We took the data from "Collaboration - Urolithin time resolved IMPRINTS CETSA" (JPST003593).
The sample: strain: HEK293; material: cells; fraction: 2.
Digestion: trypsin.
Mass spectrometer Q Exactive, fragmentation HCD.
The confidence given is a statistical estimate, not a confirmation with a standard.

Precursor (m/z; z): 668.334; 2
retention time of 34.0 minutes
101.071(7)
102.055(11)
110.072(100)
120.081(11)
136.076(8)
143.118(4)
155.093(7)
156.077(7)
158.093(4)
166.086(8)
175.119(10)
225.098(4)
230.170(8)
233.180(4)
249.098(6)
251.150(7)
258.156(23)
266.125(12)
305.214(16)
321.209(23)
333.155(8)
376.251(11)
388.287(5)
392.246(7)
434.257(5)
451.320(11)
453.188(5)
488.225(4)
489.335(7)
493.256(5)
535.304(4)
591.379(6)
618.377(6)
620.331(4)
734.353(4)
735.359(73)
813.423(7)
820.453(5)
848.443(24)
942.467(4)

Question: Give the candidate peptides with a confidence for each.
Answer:
* (tmtpro)-SGGGGDIHQGF: 99%

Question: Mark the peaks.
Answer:
m/z 101.071: immonium Q
m/z 110.072: immonium H
m/z 120.081: immonium F
m/z 166.086: y1
m/z 251.150: internal IH
m/z 266.125: internal HQ
m/z 305.214: intact tag
m/z 333.155: y3-H2O
m/z 392.246: b1
m/z 488.225: y4
m/z 493.256: b8++
m/z 620.331: b5
m/z 735.359: b6
m/z 820.453: a7
m/z 848.443: b7

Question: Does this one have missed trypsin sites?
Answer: Missed cleavages: none.

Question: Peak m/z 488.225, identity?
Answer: m/z 488.225 is due to y4, that is, the last 4 residues (HQGF), charge 1+.

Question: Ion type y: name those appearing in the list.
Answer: y1 and y4.